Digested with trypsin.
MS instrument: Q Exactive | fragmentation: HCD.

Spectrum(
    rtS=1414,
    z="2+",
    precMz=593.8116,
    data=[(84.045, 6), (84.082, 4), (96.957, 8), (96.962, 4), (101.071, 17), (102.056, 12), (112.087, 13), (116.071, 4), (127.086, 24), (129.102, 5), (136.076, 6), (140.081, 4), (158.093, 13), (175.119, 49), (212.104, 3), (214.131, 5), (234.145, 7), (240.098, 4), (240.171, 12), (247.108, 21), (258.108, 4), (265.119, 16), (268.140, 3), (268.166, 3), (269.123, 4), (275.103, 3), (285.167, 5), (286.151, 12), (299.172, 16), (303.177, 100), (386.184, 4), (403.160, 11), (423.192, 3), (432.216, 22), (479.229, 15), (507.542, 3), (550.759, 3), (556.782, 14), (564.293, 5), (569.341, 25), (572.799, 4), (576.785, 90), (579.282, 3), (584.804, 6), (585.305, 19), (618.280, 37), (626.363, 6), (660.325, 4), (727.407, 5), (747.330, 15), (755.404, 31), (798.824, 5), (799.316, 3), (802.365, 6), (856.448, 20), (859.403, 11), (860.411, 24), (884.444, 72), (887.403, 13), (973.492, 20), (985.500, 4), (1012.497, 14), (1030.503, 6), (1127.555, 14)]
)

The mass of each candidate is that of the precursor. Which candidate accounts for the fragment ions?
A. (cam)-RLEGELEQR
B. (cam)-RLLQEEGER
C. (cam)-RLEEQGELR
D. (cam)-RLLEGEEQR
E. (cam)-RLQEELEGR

D ((cam)-RLLEGEEQR). Ion types: b and y; matched: 9 for A, 6 for B, 6 for C, 13 for D and 5 for E.

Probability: 0.85
Peak identities: {"303.177": "y2+", "884.444": "b7+", "175.119": "y1+", "618.280": "y5+", "755.404": "b6+", "569.341": "b4+", "860.411": "y7+", "432.216": "y3+", "856.448": "a7+", "973.492": "y8+", "585.305": "precursor-NH3++", "101.071": "imm. Q", "747.330": "y6+", "1012.497": "b8+", "158.093": "y1-NH3+", "112.087": "imm. R-NH3", "286.151": "y2-NH3+", "102.056": "imm. E", "84.045": "imm. E-H2O", "626.363": "b5+", "584.804": "precursor-H2O++", "285.167": "y2-H2O+", "727.407": "a6+", "214.131": "b1+", "258.108": "internal-EQ", "240.098": "internal-EQ-H2O"}